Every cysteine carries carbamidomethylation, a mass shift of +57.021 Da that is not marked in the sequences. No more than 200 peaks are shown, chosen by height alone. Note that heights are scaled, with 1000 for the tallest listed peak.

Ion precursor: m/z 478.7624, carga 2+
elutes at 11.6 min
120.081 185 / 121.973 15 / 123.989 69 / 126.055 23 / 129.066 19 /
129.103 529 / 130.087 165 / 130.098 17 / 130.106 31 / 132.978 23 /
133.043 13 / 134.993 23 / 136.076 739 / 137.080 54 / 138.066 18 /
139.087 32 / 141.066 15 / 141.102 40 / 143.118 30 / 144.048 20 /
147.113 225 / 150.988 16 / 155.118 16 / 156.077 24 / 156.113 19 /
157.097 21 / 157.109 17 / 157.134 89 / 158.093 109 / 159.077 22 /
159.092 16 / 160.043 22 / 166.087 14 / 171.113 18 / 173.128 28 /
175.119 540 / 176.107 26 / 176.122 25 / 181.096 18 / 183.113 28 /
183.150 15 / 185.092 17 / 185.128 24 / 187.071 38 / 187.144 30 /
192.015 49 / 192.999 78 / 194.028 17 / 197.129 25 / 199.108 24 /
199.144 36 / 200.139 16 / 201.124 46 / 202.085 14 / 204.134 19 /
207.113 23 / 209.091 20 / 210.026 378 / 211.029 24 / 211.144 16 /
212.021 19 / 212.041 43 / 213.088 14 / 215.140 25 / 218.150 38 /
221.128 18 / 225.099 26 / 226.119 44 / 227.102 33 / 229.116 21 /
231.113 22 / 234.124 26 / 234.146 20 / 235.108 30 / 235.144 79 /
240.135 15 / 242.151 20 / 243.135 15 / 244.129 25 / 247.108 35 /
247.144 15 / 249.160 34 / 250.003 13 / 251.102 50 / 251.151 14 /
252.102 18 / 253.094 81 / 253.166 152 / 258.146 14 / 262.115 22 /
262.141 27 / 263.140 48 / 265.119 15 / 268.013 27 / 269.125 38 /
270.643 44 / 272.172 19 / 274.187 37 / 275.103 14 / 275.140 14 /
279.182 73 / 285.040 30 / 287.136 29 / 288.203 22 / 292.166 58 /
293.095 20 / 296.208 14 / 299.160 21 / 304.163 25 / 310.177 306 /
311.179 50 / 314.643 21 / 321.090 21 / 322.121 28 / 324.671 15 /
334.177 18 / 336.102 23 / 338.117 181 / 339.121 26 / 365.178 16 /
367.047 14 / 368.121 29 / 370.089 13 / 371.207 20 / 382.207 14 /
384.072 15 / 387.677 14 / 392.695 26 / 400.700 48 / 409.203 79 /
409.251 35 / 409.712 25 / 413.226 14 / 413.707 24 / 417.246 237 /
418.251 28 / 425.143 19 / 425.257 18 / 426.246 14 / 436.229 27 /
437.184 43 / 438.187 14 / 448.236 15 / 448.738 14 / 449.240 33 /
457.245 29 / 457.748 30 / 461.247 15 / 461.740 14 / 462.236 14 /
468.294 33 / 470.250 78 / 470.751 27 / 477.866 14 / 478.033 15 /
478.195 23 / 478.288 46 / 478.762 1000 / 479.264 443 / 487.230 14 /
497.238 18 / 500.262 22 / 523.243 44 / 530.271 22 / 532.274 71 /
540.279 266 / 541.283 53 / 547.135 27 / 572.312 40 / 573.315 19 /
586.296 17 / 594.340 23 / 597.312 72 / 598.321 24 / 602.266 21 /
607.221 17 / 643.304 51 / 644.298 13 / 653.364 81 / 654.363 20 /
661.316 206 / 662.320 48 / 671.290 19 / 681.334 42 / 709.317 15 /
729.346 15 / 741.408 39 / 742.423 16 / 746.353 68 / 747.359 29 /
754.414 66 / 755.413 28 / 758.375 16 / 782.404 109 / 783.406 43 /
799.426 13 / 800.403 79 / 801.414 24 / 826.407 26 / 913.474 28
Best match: (+26)-LREDLER [0.70]
Neutral mass: 955.510 Da
Matched peaks:
| m/z | ion |
|---|---|
| 175.119 | y1 |
| 304.163 | y2 |
| 417.246 | y3 |
| 532.274 | y4 |
| 661.316 | y5 |
| 296.208 | b2 |
| 540.279 | b4 |
| 270.643 | b4++ |
| 653.364 | b5 |
| 782.404 | b6 |
| 157.109 | y1-H2O |
| 158.093 | y1-NH3 |
| 287.136 | y2-NH3 |
| 643.304 | y5-H2O |
| 400.700 | y6-NH3++ |
| 279.182 | b2-NH3 |
| 754.414 | a6 |
| 470.250 | prec-NH3++ |
| 478.762 | prec++ |
| 176.122 | y1 iso1 |
| 418.251 | y3 iso1 |
| 470.751 | prec-NH3++ iso1 |
| 479.264 | prec++ iso1 |
| 541.283 | b4 iso1 |
| 654.363 | b5 iso1 |
| 662.320 | y5 iso1 |
| 755.413 | a6 iso1 |
| 783.406 | b6 iso1 |

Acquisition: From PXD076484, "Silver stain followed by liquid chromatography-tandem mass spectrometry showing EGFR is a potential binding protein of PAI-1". Origin (species): Homo sapiens. Sample conditions: strain: Panc-1; material: pancreatic ductal adenocarcinoma cells; treatment: pull-down with bait Flag-PAI-1; extract: anti-Flag immunoprecipitate. Protease used: trypsin. The peptide ions were fragmented by HCD; the mass spectrometer was Q Exactive Plus.